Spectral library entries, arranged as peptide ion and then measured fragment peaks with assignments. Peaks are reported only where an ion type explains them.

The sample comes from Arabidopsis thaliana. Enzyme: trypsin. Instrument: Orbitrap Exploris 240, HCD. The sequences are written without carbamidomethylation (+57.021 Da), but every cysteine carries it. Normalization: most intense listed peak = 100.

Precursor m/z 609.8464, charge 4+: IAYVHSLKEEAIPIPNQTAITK
* 110.07|19 (immonium H)
* 129.10|53 (y1-18)
* 130.09|19 (y1-17)
* 136.08|69 (immonium Y)
* 147.11|39 (y1)
* 157.13|39 (a2)
* 185.13|42 (b2)
* 248.16|24 (y2)
* 348.19|16 (b3)
* 436.75|60 (y8^2)
* 512.25|17 (int PNQTA)
* 533.33|10 (y5)
* 621.33|34 (b11^2)
* 644.36|12 (y6-17)
* 677.87|31 (b12^2)
* 678.38|31 (b12^2 iso1)
* 726.40|16 (b13^2)
* 775.43|26 (y7)
* 872.49|100 (y8)
* 1241.66|14 (b11)
How sure: confident

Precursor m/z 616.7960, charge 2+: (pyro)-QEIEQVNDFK
* 120.08|100 (immonium F)
* 129.10|74 (y1-18)
* 130.09|39 (y1-17)
* 147.11|55 (y1)
* 213.09|14 (a2)
* 241.08|13 (b2)
* 294.18|36 (y2)
* 326.17|15 (a3)
* 342.18|21 (int QVN)
* 354.17|20 (b3)
* 488.25|95 (y8-17^2)
* 523.25|29 (y4)
* 622.32|35 (y5)
* 733.36|20 (y6-17)
* 750.38|17 (y6)
* 861.42|16 (y7-18)
* 879.43|26 (y7)
How sure: confident